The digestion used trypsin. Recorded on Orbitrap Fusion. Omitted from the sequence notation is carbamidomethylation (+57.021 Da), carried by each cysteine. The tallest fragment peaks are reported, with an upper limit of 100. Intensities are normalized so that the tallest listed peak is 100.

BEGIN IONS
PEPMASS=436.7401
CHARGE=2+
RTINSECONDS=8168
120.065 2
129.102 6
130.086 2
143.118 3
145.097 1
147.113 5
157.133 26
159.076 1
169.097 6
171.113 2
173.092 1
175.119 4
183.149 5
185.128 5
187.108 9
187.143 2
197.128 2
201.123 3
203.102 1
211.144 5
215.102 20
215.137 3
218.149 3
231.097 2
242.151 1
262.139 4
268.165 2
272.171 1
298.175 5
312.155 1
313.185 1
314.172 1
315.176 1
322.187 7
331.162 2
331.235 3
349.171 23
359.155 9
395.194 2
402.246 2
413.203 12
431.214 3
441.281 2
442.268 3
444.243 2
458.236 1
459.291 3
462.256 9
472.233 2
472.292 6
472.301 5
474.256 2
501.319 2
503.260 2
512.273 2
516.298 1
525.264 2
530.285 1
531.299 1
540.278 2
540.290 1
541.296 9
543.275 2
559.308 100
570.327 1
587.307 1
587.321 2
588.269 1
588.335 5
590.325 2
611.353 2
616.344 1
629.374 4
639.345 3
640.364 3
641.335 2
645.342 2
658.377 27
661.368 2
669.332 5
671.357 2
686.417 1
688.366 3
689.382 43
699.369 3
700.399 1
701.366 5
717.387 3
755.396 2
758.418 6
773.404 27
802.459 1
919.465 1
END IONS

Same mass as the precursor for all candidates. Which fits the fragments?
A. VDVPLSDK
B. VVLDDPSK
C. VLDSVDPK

Best fit: A
Matched b and y ion counts: 9 for A, 3 for B and 2 for C.

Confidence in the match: 99%
Identified fragments: [(147.11, "y1"), (262.14, "y2"), (349.17, "y3"), (462.26, "y4"), (559.31, "y5"), (658.38, "y6"), (773.40, "y7"), (215.10, "b2"), (314.17, "b3"), (129.10, "y1-18"), (130.09, "y1-17"), (331.16, "y3-18"), (444.24, "y4-18"), (541.30, "y5-18"), (640.36, "y6-18"), (755.40, "y7-18"), (187.11, "a2"), (183.15, "int PL-28"), (197.13, "int VP"), (201.12, "int LS"), (211.14, "int PL"), (298.18, "int PLS"), (312.16, "int DVP"), (413.20, "int PLSD")]